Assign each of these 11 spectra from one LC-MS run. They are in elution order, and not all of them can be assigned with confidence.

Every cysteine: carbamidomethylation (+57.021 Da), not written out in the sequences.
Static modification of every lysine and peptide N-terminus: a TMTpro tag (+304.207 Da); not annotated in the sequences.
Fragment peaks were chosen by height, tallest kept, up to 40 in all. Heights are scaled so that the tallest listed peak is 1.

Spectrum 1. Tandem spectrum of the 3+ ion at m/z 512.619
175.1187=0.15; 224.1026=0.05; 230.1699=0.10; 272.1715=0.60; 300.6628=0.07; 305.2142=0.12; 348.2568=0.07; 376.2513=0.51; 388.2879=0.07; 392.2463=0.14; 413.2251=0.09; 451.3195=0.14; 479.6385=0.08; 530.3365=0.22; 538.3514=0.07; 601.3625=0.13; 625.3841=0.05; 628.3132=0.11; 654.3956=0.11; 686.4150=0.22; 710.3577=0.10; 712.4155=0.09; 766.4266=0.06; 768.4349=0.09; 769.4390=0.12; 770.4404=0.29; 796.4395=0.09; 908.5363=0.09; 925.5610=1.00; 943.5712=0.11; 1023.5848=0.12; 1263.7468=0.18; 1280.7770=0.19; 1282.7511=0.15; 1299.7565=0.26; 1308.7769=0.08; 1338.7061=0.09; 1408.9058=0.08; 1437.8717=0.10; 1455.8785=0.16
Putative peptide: RS[Phospho]PVSSSK - probable
Explained peaks:
451.3195	y1 +K
538.3514	y2 +S
625.3841	y3 +S
712.4155	y4 +S
908.5363	y6 +PV
628.3132	b2 +RS[Phospho]
530.3365	b2-H3PO4
305.2142	cleaved tag

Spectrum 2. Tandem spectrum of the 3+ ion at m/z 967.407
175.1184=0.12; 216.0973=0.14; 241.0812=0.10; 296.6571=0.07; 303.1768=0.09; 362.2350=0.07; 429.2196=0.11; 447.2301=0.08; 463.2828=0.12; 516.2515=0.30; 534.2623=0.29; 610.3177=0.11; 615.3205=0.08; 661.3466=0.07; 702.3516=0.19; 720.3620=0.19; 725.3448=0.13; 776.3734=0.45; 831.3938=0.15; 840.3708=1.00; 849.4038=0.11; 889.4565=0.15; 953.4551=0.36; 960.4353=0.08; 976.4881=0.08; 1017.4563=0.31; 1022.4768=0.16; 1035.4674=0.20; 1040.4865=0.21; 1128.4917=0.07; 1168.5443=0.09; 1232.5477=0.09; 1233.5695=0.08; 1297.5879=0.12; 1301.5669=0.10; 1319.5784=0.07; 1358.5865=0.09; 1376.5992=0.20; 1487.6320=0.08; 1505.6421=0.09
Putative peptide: GTM[Oxidation]DDISQEEGSS[Phospho]QGEESVSGSQR - uncertain; alternatively GTM[Oxidation]DDISQEEGSSQGEESVS[Phospho]GSQR - outside chance; alternatively GTM[Oxidation]DDISQEEGSSQGEESVSGS[Phospho]QR - outside chance; alternatively GTM[Oxidation]DDISQEEGS[Phospho]SQGEESVSGSQR - outside chance
Explained peaks (best match):
175.1184	y1 +R
303.1768	y2 +Q
447.2301	y4 +GS
534.2623	y5 +S
720.3620	y7 +SV
849.4038	y8 +E
1035.4674	y10 +GE
362.2350	b1 +G
463.2828	b2 +T
610.3177	b3 +M[Oxidation]
725.3448	b4 +D
840.3708	b5 +D
953.4551	b6 +I
1040.4865	b7 +S
1168.5443	b8 +Q
1297.5879	b9 +E
429.2196	y4-H2O
516.2515	y5-H2O
615.3205	y6-H2O
702.3516	y7-H2O
831.3938	y8-H2O
960.4353	y9-H2O
1017.4563	y10-H2O
1232.5477	y12-H3PO4
1319.5784	y13-H3PO4
1376.5992	y14-H3PO4
1505.6421	y15-H3PO4
661.3466	b4-CH4SO
776.3734	b5-CH4SO
889.4565	b6-CH4SO
976.4881	b7-CH4SO
1022.4768	b7-H2O
216.0973	int. SQ

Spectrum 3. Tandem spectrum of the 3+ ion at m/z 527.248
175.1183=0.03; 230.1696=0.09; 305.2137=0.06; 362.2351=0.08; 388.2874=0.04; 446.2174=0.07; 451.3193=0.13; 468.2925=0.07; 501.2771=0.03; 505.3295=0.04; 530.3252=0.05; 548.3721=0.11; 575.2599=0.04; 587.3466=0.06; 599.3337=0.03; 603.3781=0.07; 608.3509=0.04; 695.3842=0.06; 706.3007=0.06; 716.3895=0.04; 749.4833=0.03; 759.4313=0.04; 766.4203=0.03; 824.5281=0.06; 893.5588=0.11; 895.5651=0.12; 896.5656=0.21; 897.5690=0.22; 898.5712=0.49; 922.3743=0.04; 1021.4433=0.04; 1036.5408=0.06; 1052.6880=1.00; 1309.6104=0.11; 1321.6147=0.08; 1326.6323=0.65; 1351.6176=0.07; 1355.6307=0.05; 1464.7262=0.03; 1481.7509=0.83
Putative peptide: RVSEMEMAS[Phospho]R - probable
Explained peaks:
175.1183	y1 +R
1036.5408	b6
446.2174	y4-H3PO4
575.2599	y5-H3PO4
706.3007	y6-H3PO4
922.3743	y8-H3PO4
1021.4433	y9-H3PO4
759.4313	b4-NH3
305.2137	cleaved tag

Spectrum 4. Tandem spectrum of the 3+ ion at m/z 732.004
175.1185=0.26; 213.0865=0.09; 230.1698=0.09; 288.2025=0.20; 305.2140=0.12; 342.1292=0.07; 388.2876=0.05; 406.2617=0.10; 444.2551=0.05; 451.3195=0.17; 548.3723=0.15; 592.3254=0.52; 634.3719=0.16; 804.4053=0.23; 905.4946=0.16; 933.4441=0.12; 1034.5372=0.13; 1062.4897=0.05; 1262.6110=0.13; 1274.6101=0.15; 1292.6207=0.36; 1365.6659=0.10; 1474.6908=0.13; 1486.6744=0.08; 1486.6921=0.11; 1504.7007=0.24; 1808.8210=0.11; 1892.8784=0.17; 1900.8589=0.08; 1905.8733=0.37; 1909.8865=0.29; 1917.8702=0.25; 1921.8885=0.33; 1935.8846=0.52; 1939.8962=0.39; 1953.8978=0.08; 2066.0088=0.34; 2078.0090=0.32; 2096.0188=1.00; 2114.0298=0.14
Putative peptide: TGEPDEEEGTFRSS[Phospho]IR - favoured; alternatively TGEPDEEEGTFRS[Phospho]SIR - outside chance
Explained peaks (best match):
175.1185	y1 +R
288.2025	y2 +I
406.2617	b1 +T
592.3254	b3 +GE
804.4053	b5 +PD
933.4441	b6 +E
1062.4897	b7 +E
444.2551	y4-H3PO4
905.4946	y8-H3PO4
1034.5372	y9-H3PO4
1292.6207	y11-H3PO4
1504.7007	y13-H3PO4
1808.8210	b14-H3PO4
342.1292	int. EPD
305.2140	cleaved tag

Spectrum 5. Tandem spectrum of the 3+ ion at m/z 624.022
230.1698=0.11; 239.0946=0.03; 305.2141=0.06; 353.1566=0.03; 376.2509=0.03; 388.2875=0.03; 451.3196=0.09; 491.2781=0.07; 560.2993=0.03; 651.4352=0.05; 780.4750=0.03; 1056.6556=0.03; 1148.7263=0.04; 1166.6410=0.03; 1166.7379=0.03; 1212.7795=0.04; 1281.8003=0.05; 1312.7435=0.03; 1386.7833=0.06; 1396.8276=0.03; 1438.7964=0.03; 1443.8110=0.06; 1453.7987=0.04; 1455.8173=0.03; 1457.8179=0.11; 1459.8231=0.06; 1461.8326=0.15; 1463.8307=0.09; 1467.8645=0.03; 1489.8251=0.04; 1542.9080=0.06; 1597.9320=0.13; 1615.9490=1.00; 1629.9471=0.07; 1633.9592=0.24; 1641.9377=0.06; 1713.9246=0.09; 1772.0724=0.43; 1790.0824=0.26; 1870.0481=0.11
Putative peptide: ADS[Phospho]KESLK - probable
Explained peaks:
451.3196	y1 +K
651.4352	y3 +SL
780.4750	y4 +E
1212.7795	y5 +K
376.2509	b1 +A
491.2781	b2 +D
1281.8003	y6-H3PO4
1396.8276	y7-H3PO4
560.2993	b3-H3PO4
1870.0481	precursor
305.2141	cleaved tag

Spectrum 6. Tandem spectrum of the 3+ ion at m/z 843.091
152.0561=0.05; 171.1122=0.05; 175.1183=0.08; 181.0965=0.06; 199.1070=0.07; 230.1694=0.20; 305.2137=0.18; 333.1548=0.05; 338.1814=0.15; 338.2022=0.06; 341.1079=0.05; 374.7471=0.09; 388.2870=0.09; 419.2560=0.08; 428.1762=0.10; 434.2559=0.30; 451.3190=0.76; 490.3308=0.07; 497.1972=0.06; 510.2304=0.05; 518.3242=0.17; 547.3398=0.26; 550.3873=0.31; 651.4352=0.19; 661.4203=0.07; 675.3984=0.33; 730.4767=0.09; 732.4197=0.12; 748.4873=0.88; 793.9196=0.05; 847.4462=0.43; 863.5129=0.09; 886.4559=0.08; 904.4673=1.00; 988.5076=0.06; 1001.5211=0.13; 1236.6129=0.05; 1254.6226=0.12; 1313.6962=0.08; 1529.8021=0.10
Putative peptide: ELQGDGPPSS[Phospho]PTNDPTVK - favoured; alternatively ELQGDGPPS[Phospho]SPTNDPTVK - outside chance; alternatively ELQGDGPPSSPT[Phospho]NDPTVK - outside chance
Explained peaks (best match):
451.3190	y1 +K
550.3873	y2 +V
651.4352	y3 +T
748.4873	y4 +P
374.7471	y4 2+
863.5129	y5 +D
434.2559	b1 +E
547.3398	b2 +L
675.3984	b3 +Q
732.4197	b4 +G
847.4462	b5 +D
904.4673	b6 +G
1001.5211	b7 +P
730.4767	y4-H2O
886.4559	b6-H2O
1254.6226	b10-H3PO4
171.1122	int. PT-CO
181.0965	int. PT-H2O
199.1070	int. PT
428.1762	int. PTND
305.2137	cleaved tag

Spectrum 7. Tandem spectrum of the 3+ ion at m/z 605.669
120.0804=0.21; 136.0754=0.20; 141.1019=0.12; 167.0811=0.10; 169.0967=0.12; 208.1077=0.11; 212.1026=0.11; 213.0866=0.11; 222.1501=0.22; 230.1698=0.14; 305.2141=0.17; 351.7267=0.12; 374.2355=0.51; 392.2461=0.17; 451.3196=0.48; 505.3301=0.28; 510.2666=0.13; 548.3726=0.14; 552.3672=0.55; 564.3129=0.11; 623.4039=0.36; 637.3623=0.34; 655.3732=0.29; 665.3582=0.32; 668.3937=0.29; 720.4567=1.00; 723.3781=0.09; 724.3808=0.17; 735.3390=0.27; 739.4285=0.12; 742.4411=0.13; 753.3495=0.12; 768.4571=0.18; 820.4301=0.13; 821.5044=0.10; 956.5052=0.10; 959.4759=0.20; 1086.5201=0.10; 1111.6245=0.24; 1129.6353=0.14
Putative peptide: S[Phospho]PPSLQTPATK - uncertain; alternatively SPPS[Phospho]LQTPATK - uncertain
Explained peaks (best match):
451.3196	y1 +K
552.3672	y2 +T
623.4039	y3 +A
720.4567	y4 +P
821.5044	y5 +T
753.3495	b4
351.7267	y4-H2O 2+
655.3732	b4-H3PO4
735.3390	b4-H2O
768.4571	b5-H3PO4
305.2141	cleaved tag

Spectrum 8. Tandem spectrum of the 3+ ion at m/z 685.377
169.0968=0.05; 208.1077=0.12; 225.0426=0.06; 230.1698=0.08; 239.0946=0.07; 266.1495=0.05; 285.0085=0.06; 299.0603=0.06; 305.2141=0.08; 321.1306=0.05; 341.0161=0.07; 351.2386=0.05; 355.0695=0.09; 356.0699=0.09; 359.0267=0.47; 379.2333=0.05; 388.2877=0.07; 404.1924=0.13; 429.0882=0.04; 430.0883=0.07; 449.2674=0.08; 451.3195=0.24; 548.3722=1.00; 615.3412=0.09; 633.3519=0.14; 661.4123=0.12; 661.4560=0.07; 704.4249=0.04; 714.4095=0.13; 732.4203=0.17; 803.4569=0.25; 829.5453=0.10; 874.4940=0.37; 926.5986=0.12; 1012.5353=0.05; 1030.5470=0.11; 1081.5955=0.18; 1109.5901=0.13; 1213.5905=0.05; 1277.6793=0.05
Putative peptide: GSPSVAASS[Phospho]PPAIPK - probable; alternatively GSPSVAAS[Phospho]SPPAIPK - outside chance
Explained peaks (best match):
451.3195	y1 +K
548.3722	y2 +P
661.4560	y3 +I
829.5453	y5 +PA
926.5986	y6 +P
449.2674	b2 +GS
633.3519	b4 +PS
732.4203	b5 +V
803.4569	b6 +A
874.4940	b7 +A
615.3412	b4-H2O
714.4095	b5-H2O
1030.5470	b9-H3PO4
704.4249	a5
169.0968	int. PA
266.1495	int. PPA
379.2333	int. PPAI
305.2141	cleaved tag

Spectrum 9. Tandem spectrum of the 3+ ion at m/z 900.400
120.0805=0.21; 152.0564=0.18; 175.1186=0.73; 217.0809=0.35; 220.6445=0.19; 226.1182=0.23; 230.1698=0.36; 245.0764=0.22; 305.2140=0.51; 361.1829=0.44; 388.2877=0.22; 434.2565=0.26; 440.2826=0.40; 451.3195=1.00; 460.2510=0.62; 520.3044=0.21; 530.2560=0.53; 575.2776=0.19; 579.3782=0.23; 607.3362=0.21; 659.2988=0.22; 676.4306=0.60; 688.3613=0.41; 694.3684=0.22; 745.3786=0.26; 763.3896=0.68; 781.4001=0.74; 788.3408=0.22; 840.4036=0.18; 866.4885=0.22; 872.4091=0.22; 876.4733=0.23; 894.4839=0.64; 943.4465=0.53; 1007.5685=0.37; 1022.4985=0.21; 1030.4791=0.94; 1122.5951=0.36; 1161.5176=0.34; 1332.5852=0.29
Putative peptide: SQSSSLLDM[Oxidation]GNMSAS[Phospho]DLDVADR - secure
Explained peaks:
175.1186	y1 +R
361.1829	y3 +AD
460.2510	y4 +V
575.2776	y5 +D
688.3613	y6 +L
520.3044	b2 +SQ
607.3362	b3 +S
694.3684	b4 +S
781.4001	b5 +S
894.4839	b6 +L
1007.5685	b7 +L
1122.5951	b8 +D
872.4091	y8-H3PO4
943.4465	y9-H3PO4
1030.4791	y10-H3PO4
1161.5176	y11-H3PO4
1332.5852	y13-H3PO4
763.3896	b5-H2O
876.4733	b6-H2O
866.4885	a6
305.2140	cleaved tag

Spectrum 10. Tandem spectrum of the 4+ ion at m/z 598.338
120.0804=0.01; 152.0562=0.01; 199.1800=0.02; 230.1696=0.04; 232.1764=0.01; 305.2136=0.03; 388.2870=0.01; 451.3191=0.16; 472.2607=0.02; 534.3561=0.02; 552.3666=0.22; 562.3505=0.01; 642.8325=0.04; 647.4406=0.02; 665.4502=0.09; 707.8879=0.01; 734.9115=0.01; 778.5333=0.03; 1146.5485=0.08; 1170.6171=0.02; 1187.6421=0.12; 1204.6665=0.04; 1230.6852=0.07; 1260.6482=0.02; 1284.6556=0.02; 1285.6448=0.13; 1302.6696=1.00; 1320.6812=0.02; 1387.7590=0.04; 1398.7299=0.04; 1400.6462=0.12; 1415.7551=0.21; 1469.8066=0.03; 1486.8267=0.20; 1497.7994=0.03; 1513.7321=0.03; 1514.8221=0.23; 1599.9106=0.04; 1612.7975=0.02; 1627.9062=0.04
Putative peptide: S[Phospho]ASRDRLDDIVILTK - uncertain; alternatively SAS[Phospho]RDRLDDIVILTK - outside chance
Explained peaks (best match):
451.3191	y1 +K
552.3666	y2 +T
665.4502	y3 +L
778.5333	y4 +I
1400.6462	b9
1513.7321	b10 +I
1612.7975	b11 +V
534.3561	y2-H2O
647.4406	y3-H2O
1187.6421	b8-H3PO4
1302.6696	b9-H3PO4
1415.7551	b10-H3PO4
1514.8221	b11-H3PO4
1627.9062	b12-H3PO4
305.2136	cleaved tag

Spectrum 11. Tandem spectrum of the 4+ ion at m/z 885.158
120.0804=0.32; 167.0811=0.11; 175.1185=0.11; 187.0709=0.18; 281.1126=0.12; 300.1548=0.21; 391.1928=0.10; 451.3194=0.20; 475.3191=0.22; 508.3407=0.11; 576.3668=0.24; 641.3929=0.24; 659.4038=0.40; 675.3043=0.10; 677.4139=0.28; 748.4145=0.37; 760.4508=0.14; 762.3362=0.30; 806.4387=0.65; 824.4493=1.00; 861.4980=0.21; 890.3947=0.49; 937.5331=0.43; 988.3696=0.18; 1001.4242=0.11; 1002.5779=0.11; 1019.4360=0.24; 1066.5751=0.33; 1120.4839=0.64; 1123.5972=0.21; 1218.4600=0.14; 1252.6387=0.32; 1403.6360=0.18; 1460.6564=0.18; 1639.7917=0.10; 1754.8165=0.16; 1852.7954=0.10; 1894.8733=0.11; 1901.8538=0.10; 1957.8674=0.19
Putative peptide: GITTM[Oxidation]IEGELGEVEAEGPSVTEGASSQS[Phospho]SER - uncertain; alternatively GITTM[Oxidation]IEGELGEVEAEGPSVTEGASS[Phospho]QSSER - uncertain
Explained peaks (best match):
175.1185	y1 +R
391.1928	y3 +SE
988.3696	y9
1218.4600	y11 +TE
475.3191	b2 +GI
576.3668	b3 +T
677.4139	b4 +T
824.4493	b5 +M[Oxidation]
937.5331	b6 +I
1066.5751	b7 +E
1123.5972	b8 +G
1252.6387	b9 +E
675.3043	y6-H3PO4
762.3362	y7-H3PO4
890.3947	y9-H3PO4
1019.4360	y10-H3PO4
1120.4839	y11-H3PO4
1403.6360	y14-H3PO4
1460.6564	y15-H3PO4
659.4038	b4-H2O
760.4508	b5-CH4SO
806.4387	b5-H2O
1002.5779	b7-CH4SO
187.0709	int. EG
300.1548	int. IEG

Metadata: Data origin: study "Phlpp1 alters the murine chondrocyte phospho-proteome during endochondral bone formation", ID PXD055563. The sample originates from Mus musculus. Sample conditions: material: chondrocytes; extract: phosphopeptide enriched (Fe-NTA); fraction: 12. Cleaved with trypsin. Instrument: Orbitrap Fusion Lumos.